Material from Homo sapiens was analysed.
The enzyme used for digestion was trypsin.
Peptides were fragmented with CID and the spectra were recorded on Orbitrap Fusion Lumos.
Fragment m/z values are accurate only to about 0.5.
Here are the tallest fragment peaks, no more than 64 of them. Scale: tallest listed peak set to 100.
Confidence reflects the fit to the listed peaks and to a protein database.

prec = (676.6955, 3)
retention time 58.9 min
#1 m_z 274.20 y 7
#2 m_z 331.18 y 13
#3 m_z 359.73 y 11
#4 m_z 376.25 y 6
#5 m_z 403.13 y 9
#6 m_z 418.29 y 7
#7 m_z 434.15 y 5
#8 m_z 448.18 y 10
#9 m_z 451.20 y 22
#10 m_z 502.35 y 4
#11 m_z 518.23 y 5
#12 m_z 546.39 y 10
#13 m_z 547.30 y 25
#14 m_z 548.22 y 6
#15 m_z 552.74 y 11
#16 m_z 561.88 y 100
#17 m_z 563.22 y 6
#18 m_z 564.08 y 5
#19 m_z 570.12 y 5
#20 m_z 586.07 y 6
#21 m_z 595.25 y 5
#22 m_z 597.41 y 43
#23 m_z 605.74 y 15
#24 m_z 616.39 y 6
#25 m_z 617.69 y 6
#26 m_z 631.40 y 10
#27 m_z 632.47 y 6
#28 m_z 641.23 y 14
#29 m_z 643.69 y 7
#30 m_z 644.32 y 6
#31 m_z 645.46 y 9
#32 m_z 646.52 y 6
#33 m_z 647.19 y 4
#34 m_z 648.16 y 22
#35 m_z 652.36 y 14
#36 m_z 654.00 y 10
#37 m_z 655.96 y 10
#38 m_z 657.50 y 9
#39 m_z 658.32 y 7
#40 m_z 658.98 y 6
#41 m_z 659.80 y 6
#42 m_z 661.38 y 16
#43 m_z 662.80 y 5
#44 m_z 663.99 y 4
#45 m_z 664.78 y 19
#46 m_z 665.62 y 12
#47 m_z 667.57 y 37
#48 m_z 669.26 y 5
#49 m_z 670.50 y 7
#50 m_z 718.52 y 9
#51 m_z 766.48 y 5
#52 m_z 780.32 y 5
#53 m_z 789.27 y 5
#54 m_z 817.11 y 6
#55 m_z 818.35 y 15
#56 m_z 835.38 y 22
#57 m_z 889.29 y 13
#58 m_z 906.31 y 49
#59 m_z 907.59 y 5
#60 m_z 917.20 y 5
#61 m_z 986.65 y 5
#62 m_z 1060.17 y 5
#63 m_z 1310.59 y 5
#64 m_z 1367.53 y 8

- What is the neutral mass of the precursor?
  2027.065 Da, the result of (m/z minus 1.00728) times 3.

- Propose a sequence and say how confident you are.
  SPPNPDNIAPGYSGPLK(+304.21)
Certainty: 99%

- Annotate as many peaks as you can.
  m/z 561.88: y8++
m/z 906.31: b9
m/z 597.41: y9++
m/z 547.30: y2-NH3
m/z 451.20: y1
m/z 835.38: b8
m/z 661.38: y3
m/z 889.29: b9-NH3
m/z 331.18: y3++
m/z 359.73: y4++
m/z 552.74: y8-H2O++
m/z 655.96: b13++
m/z 654.00: y10++
m/z 546.39: y2-H2O
m/z 718.52: y4
m/z 403.13: y5++
m/z 1367.53: b14
m/z 418.29: b8++
m/z 644.32: y3-NH3
m/z 548.22: y2-NH3 M+1
m/z 789.27: b16++
m/z 780.32: b16-H2O++
m/z 1310.59: b13
m/z 434.15: y1-NH3
m/z 502.35: b10++

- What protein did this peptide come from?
  Myozenin-2 (MYOZ2, Q9NPC6), residues 116 to 132.

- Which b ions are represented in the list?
  b8, b9, b10, b13, b14 and b16.

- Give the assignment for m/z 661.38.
  m/z 661.38 is y3: the last 3 residues (PLK), charge 1+.